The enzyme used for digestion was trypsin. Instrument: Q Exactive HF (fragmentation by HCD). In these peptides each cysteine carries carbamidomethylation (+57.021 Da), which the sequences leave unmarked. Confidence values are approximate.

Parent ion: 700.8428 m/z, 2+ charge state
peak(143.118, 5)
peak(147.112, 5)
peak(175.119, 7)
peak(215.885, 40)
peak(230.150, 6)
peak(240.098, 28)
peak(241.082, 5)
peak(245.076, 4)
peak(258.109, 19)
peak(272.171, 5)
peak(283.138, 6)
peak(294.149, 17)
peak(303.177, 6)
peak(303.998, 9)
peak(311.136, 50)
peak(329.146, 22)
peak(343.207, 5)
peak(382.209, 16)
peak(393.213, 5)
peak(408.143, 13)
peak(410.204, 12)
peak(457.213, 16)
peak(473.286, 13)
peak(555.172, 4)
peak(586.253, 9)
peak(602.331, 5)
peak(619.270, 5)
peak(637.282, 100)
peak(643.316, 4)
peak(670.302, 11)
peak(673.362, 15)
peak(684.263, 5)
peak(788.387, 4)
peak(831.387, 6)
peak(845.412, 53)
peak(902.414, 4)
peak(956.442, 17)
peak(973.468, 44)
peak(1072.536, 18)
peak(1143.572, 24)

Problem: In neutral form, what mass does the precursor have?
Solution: It is 1399.671 Da, since (m/z − 1.00728) × 2 gives that value.

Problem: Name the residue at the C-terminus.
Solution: That is arginine (R).

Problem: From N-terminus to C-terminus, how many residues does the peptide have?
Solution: The peptide has 13 residues.

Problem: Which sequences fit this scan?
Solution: EQAVQGDAEGLQR, probability 99%

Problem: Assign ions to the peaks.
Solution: 175.119 = y1, 240.098 = b2-H2O, 241.082 = b2-NH3, 258.109 = b2, 303.177 = y2, 311.136 = b3-H2O, 329.146 = b3, 410.204 = b4-H2O, 473.286 = y4, 673.362 = y6, 788.387 = y7, 845.412 = y8, 956.442 = y9-NH3, 973.468 = y9, 1072.536 = y10, 1143.572 = y11

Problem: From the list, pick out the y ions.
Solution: y1, y2, y4, y6, y7, y8, y9, y10 and y11.